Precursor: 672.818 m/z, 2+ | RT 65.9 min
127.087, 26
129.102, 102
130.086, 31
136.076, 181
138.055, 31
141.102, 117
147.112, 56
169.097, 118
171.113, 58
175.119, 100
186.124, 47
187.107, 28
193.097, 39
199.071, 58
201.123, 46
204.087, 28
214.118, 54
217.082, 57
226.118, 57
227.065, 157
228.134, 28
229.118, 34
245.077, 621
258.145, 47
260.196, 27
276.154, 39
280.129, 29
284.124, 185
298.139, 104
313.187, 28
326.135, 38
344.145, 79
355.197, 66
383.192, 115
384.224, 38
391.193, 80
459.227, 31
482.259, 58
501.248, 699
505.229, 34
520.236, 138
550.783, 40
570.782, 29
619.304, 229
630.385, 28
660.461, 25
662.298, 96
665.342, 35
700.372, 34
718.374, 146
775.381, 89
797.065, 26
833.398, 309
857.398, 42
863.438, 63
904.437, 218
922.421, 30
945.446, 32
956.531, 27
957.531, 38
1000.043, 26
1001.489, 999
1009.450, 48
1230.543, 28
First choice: EDVPADVVESER (confidence 99%)
PTMs: none
Molecular formula: C55H89N15O24
Monoisotopic mass: 1343.6205 Da
Measured neutral mass: 1343.621 Da
Order taken from the database: E1-D2, S10-E11
Ions assigned: 175.119 y1, 391.193 y3, 520.236 y4, 619.304 y5, 718.374 y6, 833.398 y7, 904.437 y8, 1001.489 y9, 501.248 y9++, 550.783 y10++, 245.077 b2, 344.145 b3, 227.065 b2-H2O, 326.135 b3-H2O, 217.082 a2, 141.102 internal PA-CO, 169.097 internal PA, 201.123 internal VE-CO, 229.118 internal VE, 284.124 internal PAD, 383.192 internal DVPA, 482.259 internal PADVV

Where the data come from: Recorded for this sample: organism: human gut microbiota; material: fecal microbes (stool). The protease here was trypsin. The measurements used Orbitrap Fusion as the mass spectrometer and HCD for fragmentation.